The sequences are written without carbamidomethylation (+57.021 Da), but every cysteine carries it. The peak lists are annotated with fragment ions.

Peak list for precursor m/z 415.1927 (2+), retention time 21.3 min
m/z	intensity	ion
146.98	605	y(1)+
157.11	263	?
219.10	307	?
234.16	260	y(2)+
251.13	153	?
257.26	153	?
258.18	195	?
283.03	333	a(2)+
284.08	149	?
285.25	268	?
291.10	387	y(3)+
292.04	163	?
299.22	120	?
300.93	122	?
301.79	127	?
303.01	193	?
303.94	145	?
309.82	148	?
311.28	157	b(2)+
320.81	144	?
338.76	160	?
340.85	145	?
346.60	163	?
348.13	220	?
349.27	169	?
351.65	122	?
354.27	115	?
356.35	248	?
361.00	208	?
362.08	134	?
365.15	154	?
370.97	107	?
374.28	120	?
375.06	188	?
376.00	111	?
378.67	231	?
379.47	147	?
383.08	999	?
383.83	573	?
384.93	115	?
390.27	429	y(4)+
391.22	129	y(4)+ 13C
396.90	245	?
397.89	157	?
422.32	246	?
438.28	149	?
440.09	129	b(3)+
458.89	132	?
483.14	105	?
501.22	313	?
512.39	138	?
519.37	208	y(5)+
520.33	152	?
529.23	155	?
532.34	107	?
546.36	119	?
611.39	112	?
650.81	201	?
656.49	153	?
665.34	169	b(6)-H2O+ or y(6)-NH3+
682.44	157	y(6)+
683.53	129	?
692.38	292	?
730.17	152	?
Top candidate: M[Oxidation]YEVGSK, probability 0.99
Theoretical neutral mass: 828.3688 Da | Intensity explained: 23% | Protein: TFIIB-type zinc ribbon-containing protein (HMPREF0389_01375, D6GTD7) | Protein's organism: Filifactor alocis | Observed mass: 828.371 Da | Order not fixed by the main ion series: none

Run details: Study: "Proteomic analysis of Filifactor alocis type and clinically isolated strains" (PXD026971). Taxonomy: Filifactor alocis. Sample details: material: cells; medium: fastidious anaerobe agar; time: 3 days; extract: tryptic digest (PreOmics iST). Proteolysis: trypsin. The instrument in this experiment was Orbitrap Fusion; ions were fragmented by HCD. MS2 resolution: low (0.5 m/z tolerance).